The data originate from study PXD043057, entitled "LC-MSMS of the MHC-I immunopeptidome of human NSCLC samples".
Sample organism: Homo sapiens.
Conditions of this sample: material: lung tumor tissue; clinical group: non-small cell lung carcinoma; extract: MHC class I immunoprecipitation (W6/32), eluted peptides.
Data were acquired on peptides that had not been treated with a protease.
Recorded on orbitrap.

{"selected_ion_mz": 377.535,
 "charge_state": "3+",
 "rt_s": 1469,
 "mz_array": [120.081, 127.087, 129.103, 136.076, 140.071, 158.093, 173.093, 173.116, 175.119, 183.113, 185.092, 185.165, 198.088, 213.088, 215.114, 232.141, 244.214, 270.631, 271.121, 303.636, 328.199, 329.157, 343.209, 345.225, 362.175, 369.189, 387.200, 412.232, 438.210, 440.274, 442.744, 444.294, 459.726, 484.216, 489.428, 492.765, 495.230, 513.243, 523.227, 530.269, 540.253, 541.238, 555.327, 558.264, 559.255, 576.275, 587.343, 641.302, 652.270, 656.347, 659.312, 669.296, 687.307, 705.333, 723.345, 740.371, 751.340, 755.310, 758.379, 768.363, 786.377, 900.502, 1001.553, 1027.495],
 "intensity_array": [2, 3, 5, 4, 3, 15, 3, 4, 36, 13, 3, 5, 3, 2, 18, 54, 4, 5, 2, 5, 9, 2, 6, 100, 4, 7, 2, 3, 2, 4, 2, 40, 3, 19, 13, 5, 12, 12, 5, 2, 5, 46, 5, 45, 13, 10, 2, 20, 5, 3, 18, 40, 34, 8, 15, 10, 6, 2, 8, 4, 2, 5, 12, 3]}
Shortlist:
  ETRDGQVLGR [near certain]
Modifications: none
Molecular formula: C45H79N17O17
Calculated mass: 1129.5840 Da
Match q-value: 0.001
Source protein: Tumor protein 63 (TP63, Q9H3D4)
Organism: Homo sapiens
Residues the ladder does not order: D4-Q6
Matched peaks: 158.09: y1-NH3, 173.12: y3 2+, 175.12: y1, 213.09: b2-H2O, 215.11: y2-NH3, 232.14: y2, 271.12: b5-H2O 2+, 328.20: y3-NH3, 329.16: internal RDG, 345.23: y3, 369.19: b3-H2O, 387.20: b3, 444.29: y4, 484.22: b4-H2O, 492.77: y9-NH3 2+, 541.24: b5-H2O, 555.33: y5-NH3, 659.31: a6, 669.30: b6-H2O, 687.31: b6, 758.38: a7, 768.36: b7-H2O, 786.38: b7, 900.50: y8, 1001.55: y9